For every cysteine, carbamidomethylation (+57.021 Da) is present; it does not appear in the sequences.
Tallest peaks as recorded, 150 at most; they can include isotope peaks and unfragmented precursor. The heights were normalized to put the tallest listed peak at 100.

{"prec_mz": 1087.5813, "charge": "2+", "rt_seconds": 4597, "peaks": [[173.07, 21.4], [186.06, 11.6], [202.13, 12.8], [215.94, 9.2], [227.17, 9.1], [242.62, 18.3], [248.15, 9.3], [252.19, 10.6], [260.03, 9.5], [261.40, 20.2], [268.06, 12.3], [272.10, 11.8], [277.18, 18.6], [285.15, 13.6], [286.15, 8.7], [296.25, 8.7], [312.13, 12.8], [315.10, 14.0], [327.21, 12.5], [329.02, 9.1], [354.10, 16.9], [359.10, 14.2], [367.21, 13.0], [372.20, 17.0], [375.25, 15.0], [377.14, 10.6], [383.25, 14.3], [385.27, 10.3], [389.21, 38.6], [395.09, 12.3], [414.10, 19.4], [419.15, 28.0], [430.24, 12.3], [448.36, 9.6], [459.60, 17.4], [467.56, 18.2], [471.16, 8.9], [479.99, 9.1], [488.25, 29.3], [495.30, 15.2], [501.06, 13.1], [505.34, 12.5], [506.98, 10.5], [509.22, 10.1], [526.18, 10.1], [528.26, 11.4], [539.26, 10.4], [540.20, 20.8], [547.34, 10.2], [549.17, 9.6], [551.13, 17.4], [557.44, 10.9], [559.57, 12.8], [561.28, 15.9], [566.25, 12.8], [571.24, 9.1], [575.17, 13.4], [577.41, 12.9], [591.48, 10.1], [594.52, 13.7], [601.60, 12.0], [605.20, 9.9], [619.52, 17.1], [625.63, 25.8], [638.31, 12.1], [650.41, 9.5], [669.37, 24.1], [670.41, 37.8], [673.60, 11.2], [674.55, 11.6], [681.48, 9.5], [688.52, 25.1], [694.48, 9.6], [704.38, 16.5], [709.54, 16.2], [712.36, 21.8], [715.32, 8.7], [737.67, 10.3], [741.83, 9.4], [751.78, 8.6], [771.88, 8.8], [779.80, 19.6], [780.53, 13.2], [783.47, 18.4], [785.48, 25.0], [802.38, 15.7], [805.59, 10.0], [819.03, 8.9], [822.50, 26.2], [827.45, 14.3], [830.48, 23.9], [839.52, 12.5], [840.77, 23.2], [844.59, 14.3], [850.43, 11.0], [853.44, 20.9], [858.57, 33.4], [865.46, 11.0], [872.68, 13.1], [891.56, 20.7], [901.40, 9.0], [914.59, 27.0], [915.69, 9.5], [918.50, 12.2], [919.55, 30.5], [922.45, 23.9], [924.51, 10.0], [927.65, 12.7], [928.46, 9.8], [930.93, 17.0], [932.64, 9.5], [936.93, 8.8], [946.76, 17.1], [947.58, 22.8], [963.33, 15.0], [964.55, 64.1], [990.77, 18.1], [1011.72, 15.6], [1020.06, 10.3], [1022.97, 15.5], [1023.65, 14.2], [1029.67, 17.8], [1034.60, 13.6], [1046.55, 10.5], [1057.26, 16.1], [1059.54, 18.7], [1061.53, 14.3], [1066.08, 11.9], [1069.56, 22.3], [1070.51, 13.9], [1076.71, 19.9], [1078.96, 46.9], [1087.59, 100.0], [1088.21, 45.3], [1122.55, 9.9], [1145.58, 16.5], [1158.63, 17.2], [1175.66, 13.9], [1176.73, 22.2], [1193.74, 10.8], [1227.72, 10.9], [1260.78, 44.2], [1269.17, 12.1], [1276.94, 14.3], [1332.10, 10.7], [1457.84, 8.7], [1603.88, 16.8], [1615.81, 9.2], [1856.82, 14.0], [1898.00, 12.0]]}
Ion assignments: b2 173.07, a3 202.13, y2 248.15, b4 359.10, a5 430.24, y4 505.34, b6 571.24, y5 619.52, b7 670.41, y8 914.59, y8 M+1 915.69, y9 1029.67, precursor-H2O^2 1078.96, b11 1145.58, y10 1176.73, b12 1260.78, y14 1603.88
Assignment: ATGEVLVAEKFDPVVNWATK (0.99)
Precursor mass error: +2.8 ppm
Intensity explained: 14%
Precursor neutral mass: 2173.148 Da
Residues the ladder does not order: A1-T2, G3-E4, V5-L6, A8-K10, P13-V15, W17-A18, T19-K20

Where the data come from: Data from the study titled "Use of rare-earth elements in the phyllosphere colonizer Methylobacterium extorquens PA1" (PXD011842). Sample: Methylorubrum extorquens PA1. Sample details: strain: PA1; material: bacterial cells. Cleaved with trypsin. Acquisition details: instrument Orbitrap Fusion, fragmentation HCD. MS2 resolution: low (0.5 m/z tolerance).